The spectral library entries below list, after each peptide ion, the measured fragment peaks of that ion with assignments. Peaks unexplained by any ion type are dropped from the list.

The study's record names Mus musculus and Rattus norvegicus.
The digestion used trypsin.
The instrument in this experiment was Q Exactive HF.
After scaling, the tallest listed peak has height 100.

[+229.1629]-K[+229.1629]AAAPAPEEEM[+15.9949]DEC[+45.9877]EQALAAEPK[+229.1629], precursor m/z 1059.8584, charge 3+
199.107 6 int PE-CO
227.101 14 int PE
230.169 51 cleaved tag
263.068 4 int M[+15.9949]D
356.144 4 int PEE
365.253 14 b3²⁺
376.273 15 y1
400.769 6 b4²⁺
449.299 4 b5²⁺
473.326 100 y2
484.815 13 b6²⁺
559.432 4 a1
584.359 5 y3-H2O
587.425 20 b1
597.866 5 b8²⁺
602.368 15 y3
658.463 19 b2
662.385 6 b9²⁺
673.402 32 y4
701.502 6 a3
726.903 7 b10²⁺
729.498 29 b3
744.442 35 y5
772.536 6 a4
800.535 29 b4
857.525 26 y6
857.935 12 b12²⁺
922.456 12 b13²⁺
928.562 18 y7
940.630 6 a6
968.621 21 b6
996.956 6 b14²⁺
1125.511 7 b16²⁺
1152.516 5 b17-NH3²⁺
1161.026 20 b17²⁺
Estimated confidence: 0.99

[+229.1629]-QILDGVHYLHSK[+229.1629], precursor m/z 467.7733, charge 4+
110.071 100 imm. H
136.075 13 imm. Y
230.169 94 cleaved tag
273.133 6 int HY-CO
301.128 6 int HY
330.231 18 a1
338.527 5 y6³⁺
357.225 4 y4²⁺
358.227 58 b1
376.273 45 y1
409.181 5 int DGVH
443.316 8 a2
463.305 33 y2
471.311 34 b2
507.287 11 y6²⁺
585.330 5 y8²⁺
642.842 8 y9²⁺
699.420 7 b4
713.443 7 y4
756.441 11 b5
Estimated confidence: 0.99

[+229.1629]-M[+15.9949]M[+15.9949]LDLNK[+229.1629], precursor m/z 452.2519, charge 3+
230.169 100 cleaved tag
376.273 66 y1
377.203 68 b1
460.239 20 b2-CH4SO
473.289 11 y2-NH3
490.316 58 y2
524.238 36 b2
573.323 4 b3-CH4SO
603.399 24 y3
637.320 7 b3
688.349 25 b4-CH4SO
718.424 13 y4
752.348 25 b4
Estimated confidence: 0.99

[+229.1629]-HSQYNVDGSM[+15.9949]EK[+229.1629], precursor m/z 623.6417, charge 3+
110.071 4 imm. H
136.075 65 imm. Y
230.168 100 cleaved tag
282.656 6 b3-H2O²⁺
291.662 12 b3²⁺
339.232 12 a1
367.227 59 b1
373.194 11 b4²⁺
376.274 48 y1
430.214 65 b5²⁺
436.248 8 b2-H2O
454.260 31 b2
479.749 9 b6²⁺
487.304 16 y2-H2O
505.315 59 y2
554.324 7 a3
582.317 45 b3
588.353 29 y3-CH4SO
652.352 21 y3
732.409 20 y5-CH4SO
745.381 22 b4
796.408 12 y5
847.437 25 y6-CH4SO
859.425 26 b5
911.432 25 y6
Estimated confidence: 0.99

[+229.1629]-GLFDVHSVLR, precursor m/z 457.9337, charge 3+
110.071 100 imm. H
120.080 40 imm. F
158.092 14 y1-NH3
159.112 10 int SV-CO
175.118 28 y1
187.107 3 int SV
209.138 3 int VH-CO
225.097 14 int HS
230.169 60 cleaved tag
237.134 4 int VH
287.190 23 b1
297.177 6 y5-H2O²⁺
306.183 21 y5²⁺
346.713 4 y6-H2O²⁺
355.717 5 y6²⁺
372.278 11 a2
387.268 5 y3
400.272 21 b2
474.301 56 y4
547.341 13 b3
611.357 20 y5
662.367 78 b4
761.436 16 b5
Estimated confidence: 0.99